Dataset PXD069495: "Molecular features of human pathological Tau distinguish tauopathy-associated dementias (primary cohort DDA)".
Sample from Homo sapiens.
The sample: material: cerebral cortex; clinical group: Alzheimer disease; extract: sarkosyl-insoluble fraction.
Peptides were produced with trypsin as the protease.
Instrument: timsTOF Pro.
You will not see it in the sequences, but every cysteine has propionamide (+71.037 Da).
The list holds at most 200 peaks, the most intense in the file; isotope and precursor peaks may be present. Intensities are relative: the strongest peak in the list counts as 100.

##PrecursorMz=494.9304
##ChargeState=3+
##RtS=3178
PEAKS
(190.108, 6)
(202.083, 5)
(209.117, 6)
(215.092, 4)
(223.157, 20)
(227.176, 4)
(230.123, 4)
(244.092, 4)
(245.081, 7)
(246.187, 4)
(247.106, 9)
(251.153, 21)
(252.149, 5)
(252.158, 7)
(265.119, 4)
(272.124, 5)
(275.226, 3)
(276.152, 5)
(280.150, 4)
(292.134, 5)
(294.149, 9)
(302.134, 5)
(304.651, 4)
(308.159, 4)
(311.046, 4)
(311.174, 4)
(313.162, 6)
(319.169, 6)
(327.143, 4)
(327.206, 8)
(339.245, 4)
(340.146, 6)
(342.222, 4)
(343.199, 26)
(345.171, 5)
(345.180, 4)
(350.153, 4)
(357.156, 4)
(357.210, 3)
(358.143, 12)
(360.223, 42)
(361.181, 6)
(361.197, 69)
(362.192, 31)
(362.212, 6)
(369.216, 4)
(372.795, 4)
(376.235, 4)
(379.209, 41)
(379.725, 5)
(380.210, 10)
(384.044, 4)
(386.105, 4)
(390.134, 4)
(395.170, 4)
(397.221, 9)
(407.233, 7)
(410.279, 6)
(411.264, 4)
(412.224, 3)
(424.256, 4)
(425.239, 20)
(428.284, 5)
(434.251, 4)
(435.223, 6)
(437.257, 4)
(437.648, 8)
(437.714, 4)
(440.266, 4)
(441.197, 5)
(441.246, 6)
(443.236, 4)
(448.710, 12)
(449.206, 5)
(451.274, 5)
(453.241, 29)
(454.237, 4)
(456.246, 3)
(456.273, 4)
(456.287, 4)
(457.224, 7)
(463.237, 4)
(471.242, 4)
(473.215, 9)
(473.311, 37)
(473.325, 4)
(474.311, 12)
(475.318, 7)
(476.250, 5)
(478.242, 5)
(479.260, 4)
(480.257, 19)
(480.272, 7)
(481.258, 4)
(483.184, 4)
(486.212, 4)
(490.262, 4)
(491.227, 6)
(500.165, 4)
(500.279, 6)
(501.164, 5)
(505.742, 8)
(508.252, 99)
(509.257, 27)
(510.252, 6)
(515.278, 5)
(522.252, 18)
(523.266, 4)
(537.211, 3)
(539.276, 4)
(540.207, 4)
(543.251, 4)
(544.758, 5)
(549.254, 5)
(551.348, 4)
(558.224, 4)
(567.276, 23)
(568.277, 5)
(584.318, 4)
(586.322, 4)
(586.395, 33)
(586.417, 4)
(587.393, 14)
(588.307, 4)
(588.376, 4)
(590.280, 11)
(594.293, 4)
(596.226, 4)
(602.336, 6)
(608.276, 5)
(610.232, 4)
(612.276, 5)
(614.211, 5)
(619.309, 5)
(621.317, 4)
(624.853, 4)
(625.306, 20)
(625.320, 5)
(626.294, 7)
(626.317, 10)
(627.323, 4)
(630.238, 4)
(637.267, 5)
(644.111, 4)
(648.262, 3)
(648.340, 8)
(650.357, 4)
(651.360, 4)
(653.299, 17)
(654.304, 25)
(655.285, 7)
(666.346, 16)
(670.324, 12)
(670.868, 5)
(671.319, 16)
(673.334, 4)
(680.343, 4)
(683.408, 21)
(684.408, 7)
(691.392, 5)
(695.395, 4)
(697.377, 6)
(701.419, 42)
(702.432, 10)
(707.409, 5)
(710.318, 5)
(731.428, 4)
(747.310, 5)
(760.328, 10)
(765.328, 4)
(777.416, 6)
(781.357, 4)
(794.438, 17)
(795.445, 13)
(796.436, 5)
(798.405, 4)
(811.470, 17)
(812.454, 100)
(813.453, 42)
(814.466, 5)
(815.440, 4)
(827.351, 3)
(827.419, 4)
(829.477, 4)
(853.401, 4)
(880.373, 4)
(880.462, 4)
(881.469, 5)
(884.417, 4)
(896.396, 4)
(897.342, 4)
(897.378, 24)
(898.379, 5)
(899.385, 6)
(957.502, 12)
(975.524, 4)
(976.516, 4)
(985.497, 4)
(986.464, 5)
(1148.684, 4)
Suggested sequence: HLQEYQ[-17.0265]DLLNVK
Estimated probability: 90%
Modified residues: ammonia loss on Q6 | Chemical formula: C67H103N17O21 | Monoisotopic mass: 1481.7514 Da | Precursor error: +12.1 ppm | Matched intensity: 47% | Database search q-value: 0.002 | Protein: Glial fibrillary acidic protein (GFAP, P14136) | Protein positions: 345-356 | Organism: Homo sapiens | Residues whose order the peaks leave open: H1-L2, V11-K12
Peak identities: 246.187 (y(2) +VK) | 360.223 (y(3) +N) | 473.311 (y(4) +L) | 586.395 (y(5) +L) | 701.419 (y(6) +D) | 812.454 (y(7) +Q[-17.0265]) | 975.524 (y(8) +Y) | 251.153 (b(2) +HL) | 379.209 (b(3) +Q) | 190.108 (b(3)^2+) | 508.252 (b(4) +E) | 671.319 (b(5) +Y) | 897.378 (b(7) +Q[-17.0265]D) | 505.742 (b(8)^2+ +L) | 619.309 (b(10)^2+ +LN) | 343.199 (y(3)-NH3) | 456.287 (y(4)-NH3) | 683.408 (y(6)-H2O) | 794.438 (y(7)-H2O) | 957.502 (y(8)-H2O) | 479.260 (y(8)-H2O^2+) | 361.197 (b(3)-H2O) | 491.227 (b(4)-NH3) | 653.299 (b(5)-H2O) | 765.328 (b(6)-NH3) | 223.157 (a(2)) | 480.257 (a(4)) | 227.176 (int LL) | 327.206 (int LNV) | 390.134 (int YQ[-17.0265]D) | 456.246 (int DLLN) | 252.158 (b(2) 13C) | 380.210 (b(3) 13C) | 474.311 (y(4) 13C) | 475.318 (y(4) 13C2) | 481.258 (a(4) 13C) | 509.257 (b(4) 13C) | 684.408 (y(6)-H2O 13C) | 795.445 (y(7)-H2O 13C) | 813.453 (y(7) 13C) | 898.379 (b(7) 13C)